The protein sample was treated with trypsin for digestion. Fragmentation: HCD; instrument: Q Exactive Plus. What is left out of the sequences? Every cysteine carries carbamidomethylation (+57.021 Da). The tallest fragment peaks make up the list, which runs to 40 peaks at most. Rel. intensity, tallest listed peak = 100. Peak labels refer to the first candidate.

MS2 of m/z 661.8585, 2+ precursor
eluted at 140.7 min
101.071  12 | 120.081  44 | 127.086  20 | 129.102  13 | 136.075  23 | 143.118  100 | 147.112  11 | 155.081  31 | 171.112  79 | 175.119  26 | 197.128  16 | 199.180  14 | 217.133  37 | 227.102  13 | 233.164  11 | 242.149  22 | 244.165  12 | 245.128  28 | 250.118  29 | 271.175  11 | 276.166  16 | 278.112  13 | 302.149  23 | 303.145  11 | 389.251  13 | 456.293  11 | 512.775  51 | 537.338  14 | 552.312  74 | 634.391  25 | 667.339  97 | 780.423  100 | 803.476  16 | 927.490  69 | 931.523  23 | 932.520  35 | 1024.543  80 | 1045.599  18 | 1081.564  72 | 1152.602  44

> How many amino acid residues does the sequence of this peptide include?
12 amino acid residues.

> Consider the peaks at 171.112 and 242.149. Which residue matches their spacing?
Peak-to-peak difference 71.037; matches alanine (A), residue mass 71.037.

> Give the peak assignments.
175.119: y1+, 276.166: y2+, 389.251: y3+, 552.312: y4+, 667.339: y5+, 780.423: y6+, 927.490: y7+, 1024.543: y8+, 512.775: y8++, 1081.564: y9+, 1152.602: y10+, 171.112: b2+, 242.149: b3+, 143.118: a2+, 127.086: int GP-CO, 155.081: int GP, 217.133: int PF-CO, 245.128: int PF, 302.149: int GPF, 120.081: immonium F, 136.075: immonium Y

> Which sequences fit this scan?
GLAGPFLDYLTR
Estimated probability: 0.99